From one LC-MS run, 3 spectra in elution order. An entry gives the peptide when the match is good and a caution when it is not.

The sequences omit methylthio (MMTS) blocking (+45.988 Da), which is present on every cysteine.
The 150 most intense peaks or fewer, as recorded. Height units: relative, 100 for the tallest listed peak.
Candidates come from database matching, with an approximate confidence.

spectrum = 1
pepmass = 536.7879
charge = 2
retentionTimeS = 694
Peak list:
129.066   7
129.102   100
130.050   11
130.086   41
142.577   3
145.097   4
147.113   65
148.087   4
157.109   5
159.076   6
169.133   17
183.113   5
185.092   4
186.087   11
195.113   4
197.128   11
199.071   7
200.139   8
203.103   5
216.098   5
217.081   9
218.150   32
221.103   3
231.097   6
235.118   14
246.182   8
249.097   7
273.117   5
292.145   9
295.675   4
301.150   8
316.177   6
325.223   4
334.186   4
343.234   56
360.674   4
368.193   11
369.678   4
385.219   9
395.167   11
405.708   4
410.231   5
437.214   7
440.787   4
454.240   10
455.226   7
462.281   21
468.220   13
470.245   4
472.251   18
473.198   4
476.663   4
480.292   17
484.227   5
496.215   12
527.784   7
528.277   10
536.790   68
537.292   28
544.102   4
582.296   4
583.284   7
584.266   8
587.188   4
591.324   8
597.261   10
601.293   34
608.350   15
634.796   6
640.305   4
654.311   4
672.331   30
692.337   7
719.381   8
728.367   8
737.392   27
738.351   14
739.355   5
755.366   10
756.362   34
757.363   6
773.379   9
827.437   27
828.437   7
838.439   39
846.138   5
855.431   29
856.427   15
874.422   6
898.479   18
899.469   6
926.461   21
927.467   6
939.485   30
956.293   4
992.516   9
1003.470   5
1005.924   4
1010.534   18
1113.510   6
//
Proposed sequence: unassigned
A peptide near this m/z would explain some peaks: KAGQSEATTEQHPVK, charge 3, m/z 537.61; its peaks: y1 147.11, b2 200.14, y2 246.18, y3 343.23, b4 385.22, b5 472.25, y4 480.29, b6 601.29, y5 608.35, b7 672.33, y6 737.39, b8 773.38, y7 838.44, b9 874.42, y8 939.49, b10 1003.47

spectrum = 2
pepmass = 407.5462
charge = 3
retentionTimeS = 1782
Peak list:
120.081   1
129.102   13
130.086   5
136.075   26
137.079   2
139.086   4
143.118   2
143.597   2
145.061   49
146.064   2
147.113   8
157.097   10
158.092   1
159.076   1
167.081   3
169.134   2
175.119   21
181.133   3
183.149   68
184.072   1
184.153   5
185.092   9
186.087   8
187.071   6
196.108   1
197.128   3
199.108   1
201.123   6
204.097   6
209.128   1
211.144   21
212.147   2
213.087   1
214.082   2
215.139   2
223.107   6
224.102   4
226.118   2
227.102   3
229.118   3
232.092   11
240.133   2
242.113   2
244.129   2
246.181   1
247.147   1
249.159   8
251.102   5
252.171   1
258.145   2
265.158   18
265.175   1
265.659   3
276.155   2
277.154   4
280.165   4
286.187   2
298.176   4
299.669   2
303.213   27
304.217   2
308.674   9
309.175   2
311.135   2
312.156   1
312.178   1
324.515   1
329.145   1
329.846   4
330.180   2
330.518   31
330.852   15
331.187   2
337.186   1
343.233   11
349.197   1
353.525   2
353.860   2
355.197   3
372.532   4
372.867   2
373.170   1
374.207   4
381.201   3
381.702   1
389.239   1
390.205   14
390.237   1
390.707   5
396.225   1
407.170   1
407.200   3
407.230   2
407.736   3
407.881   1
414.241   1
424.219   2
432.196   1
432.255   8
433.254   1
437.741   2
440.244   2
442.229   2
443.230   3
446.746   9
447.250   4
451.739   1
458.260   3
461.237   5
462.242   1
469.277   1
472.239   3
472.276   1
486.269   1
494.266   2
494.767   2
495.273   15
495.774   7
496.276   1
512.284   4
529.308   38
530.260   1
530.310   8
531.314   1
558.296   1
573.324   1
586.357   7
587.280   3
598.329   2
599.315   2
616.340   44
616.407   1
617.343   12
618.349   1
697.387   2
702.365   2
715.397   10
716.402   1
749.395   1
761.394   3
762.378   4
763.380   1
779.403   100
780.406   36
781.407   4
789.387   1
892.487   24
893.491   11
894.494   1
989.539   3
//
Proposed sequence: TLQFDSPERK
Est. probability: 95%
Annotation: y1 147.11, y2 303.21, y3 432.26, y4 529.31, y4^2+ 265.16, y5 616.34, y5^2+ 308.67, b2 215.14, y1-H2O 129.10, y1-NH3 130.09, y2-NH3 286.19, y2-NH3^2+ 143.60, y3-H2O 414.24, y4-NH3 512.28, y5-H2O 598.33, y5-NH3 599.32, y5-H2O^2+ 299.67, b2-H2O 197.13, b5-H2O 587.28, immonium F 120.08, y4^2+ M+1 265.66, y2 M+1 304.22, y5^2+ M+1 309.18, y4 M+1 530.31, y4 M+2 531.31, y5 M+1 617.34, y5 M+2 618.35

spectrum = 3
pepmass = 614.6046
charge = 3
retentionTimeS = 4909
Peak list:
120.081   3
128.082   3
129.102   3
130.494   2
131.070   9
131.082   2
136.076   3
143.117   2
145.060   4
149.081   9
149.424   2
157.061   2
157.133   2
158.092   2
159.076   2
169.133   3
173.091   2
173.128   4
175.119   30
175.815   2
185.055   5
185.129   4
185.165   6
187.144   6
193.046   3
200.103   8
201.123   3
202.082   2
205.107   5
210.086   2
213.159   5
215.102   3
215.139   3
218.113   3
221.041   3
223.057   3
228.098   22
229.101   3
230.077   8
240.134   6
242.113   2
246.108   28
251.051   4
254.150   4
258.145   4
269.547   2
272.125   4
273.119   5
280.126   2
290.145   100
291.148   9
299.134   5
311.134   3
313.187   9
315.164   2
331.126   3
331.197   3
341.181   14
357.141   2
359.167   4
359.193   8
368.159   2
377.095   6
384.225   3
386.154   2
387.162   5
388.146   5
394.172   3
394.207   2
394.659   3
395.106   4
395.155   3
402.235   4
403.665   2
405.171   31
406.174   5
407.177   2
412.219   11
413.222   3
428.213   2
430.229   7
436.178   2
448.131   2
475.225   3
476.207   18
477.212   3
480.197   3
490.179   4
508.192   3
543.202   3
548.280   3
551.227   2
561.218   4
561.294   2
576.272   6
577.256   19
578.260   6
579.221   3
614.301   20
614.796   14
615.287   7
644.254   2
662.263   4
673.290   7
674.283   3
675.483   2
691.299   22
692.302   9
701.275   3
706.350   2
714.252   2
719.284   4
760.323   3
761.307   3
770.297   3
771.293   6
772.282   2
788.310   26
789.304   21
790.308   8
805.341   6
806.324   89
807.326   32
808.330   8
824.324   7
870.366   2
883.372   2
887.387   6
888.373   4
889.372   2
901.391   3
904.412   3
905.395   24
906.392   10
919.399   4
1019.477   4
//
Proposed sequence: no peptide assigned

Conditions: This sample is of Marchantia polymorpha origin. The proteins had been digested by trypsin. Acquisition: HCD on Orbitrap Exploris 480.